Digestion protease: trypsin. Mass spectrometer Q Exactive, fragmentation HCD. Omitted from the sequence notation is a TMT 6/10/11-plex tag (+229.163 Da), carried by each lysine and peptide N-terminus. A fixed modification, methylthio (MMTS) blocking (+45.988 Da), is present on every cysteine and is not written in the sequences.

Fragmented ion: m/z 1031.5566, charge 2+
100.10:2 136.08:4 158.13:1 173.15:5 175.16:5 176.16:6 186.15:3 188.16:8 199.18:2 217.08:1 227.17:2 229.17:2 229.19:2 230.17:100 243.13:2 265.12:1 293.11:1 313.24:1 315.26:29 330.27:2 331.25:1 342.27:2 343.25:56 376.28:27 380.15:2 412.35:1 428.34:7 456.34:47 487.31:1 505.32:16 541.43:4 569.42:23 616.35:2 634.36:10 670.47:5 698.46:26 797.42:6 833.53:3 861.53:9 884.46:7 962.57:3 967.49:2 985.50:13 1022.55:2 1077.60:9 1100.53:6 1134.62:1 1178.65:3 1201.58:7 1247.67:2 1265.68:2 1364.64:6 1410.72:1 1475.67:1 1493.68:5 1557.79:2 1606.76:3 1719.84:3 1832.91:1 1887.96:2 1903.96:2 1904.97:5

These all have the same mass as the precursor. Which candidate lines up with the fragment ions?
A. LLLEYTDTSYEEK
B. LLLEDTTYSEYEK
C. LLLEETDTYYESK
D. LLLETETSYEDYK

Choose A, LLLEYTDTSYEEK.

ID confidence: firm, 99%
Explained peaks: 136.08 Y immonium, 199.18 internal LL-CO, 217.08 internal TD, 227.17 internal LL, 230.17 intact tag, 243.13 internal LE, 265.12 internal YT, 293.11 internal EY, 315.26 a1, 343.25 b1, 376.28 y1, 380.15 internal YTD, 428.34 a2, 456.34 b2, 487.31 y2-H2O, 505.32 y2, 541.43 a3, 569.42 b3, 616.35 y3-H2O, 634.36 y3, 670.47 a4, 698.46 b4, 797.42 y4, 833.53 a5, 861.53 b5, 884.46 y5, 962.57 b6, 967.49 y6-H2O, 985.50 y6, 1022.55 p-H2O 2+, 1077.60 b7, 1100.53 y7, 1178.65 b8, 1201.58 y8, 1247.67 b9-H2O, 1265.68 b9, 1364.64 y9, 1410.72 b10-H2O, 1475.67 y10-H2O, 1493.68 y10, 1557.79 b11, 1606.76 y11, 1719.84 y12